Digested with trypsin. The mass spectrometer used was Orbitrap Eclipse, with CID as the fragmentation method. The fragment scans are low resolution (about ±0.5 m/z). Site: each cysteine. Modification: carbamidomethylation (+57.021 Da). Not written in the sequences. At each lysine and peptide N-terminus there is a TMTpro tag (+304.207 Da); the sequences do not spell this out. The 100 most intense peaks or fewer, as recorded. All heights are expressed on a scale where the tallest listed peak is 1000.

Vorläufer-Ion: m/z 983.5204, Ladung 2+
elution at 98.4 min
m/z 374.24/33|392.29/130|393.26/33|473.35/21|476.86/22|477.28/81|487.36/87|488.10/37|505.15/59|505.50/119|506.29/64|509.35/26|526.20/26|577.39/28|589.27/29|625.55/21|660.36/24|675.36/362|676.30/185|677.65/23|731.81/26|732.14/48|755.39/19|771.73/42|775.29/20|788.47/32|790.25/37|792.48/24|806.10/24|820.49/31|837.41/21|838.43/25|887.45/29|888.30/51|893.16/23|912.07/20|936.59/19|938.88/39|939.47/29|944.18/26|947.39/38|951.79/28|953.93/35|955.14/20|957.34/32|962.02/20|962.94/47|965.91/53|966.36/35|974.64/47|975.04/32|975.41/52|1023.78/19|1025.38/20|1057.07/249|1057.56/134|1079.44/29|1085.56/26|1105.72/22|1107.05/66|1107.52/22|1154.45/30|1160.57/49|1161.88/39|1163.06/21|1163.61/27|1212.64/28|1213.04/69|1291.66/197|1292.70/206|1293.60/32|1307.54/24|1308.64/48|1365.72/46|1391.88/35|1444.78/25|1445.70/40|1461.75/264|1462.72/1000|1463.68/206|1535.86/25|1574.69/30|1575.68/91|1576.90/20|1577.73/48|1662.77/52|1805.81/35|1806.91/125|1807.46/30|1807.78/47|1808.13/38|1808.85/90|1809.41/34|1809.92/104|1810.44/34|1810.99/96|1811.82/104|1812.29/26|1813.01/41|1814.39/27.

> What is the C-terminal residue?
R = arginine.

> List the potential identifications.
SIPGFGELADVWNTR [0.99]

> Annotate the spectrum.
y5 675.36
y13 1461.75
b10 1291.66
y5 13C 676.30
b1 392.29
b2 505.50
b2-H2O 487.36
a2 477.28
y10 1160.57
y6 790.25
b1 13C 393.26
b5-H2O 788.47
y9-H2O 1085.56
y13-NH3 1444.78
b8 1105.72

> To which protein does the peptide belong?
Enoyl-[acyl-carrier-protein] reductase [NADH] (KY5_1719c, A0A291Q5H1), residues 195 to 209.

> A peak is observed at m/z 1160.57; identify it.
Identity of m/z 1160.57: y10 - the last 10 residues (GELADVWNTR), charge 1+.

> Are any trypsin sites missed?
No, none.

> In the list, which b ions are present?
b1, b2, b8 and b10.